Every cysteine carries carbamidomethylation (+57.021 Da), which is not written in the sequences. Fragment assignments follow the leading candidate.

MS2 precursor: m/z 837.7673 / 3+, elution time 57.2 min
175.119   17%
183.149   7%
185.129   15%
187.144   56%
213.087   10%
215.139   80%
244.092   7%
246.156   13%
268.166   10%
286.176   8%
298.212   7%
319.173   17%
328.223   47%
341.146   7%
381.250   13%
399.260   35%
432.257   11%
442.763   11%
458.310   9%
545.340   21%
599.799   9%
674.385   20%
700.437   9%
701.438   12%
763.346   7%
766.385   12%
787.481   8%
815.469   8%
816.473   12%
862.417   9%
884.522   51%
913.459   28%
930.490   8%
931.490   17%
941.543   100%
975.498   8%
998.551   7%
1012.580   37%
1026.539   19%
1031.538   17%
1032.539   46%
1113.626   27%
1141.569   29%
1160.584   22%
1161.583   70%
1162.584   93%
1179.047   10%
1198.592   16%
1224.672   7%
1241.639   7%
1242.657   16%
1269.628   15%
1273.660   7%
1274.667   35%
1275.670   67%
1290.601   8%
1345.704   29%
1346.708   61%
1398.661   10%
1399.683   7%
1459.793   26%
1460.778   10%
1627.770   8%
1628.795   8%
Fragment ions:
y1 175.119
internal DGA 244.092
internal GPL 268.166
y3 319.173
y4 432.257
y8^2 442.763
y5 545.340
b10^2 599.799
y6 674.385
b6 766.385
y8 884.522
b7 913.459
y9 941.543
a8 998.551
y10 1012.580
b8 1026.539
y11 1113.626
b9 1141.569
b22-NH3^2 1160.584
b10 1198.592
y12-H2O 1224.672
a11 1241.639
y12 1242.657
b11 1269.628
b12 1398.661
b15 1627.770
Top hit: IFRGEYFLDGAETAGPLELLGSR - 99%
Mass error: -0.2 ppm; Share of listed intensity explained: 37%; Backbone bonds with an ion: 15 of 22; Taxon: Frankia alni; Measured neutral mass: 2510.280 Da
Further peaks fit a co-eluting peptide: TLLAIETDDLELVAR (2+, m/z 836.46): b2 215.139, y2 246.156, b3 328.223, b4 399.260, y4 458.310, y6 700.437, y8 930.490, y9 1031.538, y11 1273.660

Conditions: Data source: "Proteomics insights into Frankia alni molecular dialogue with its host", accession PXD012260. Biological source: Frankia alni ACN14a. Sample conditions: strain: ACN14a. The peptides result from digestion with trypsin. Acquisition instrument: Q Exactive.